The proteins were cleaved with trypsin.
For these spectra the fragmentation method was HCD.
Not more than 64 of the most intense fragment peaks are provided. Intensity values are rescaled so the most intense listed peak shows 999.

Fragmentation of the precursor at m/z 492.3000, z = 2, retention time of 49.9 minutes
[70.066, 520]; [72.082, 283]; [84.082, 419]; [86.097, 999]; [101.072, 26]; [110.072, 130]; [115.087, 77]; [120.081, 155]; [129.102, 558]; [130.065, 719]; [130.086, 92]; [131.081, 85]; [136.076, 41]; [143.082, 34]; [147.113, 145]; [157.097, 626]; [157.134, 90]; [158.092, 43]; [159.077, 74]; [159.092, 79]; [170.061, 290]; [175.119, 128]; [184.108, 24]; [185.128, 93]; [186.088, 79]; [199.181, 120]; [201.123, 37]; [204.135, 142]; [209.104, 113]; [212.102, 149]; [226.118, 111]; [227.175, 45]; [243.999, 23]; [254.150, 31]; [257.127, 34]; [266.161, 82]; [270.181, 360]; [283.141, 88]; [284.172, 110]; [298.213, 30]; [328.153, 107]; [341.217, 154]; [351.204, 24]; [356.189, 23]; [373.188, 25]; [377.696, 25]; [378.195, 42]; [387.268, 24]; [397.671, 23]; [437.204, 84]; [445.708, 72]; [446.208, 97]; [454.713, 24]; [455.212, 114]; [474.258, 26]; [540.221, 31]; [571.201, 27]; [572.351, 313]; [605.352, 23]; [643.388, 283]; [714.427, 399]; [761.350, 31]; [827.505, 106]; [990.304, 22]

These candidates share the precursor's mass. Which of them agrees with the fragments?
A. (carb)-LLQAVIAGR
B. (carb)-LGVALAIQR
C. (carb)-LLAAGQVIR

C ((carb)-LLAAGQVIR).

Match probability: 90%
Annotated peaks:
86.10: L/I immonium
157.10: b1
129.10: a1
714.43: y7
270.18: b2
572.35: y5
72.08: V immonium
643.39: y6
341.22: b3
175.12: y1
827.51: y8
185.13: int(LA)
157.13: int(LA-CO)
186.09: int(GQ)
115.09: int(AA-CO)
158.09: y1-NH3
257.13: int(AGQ)
143.08: int(AA)
101.07: Q immonium
387.27: y3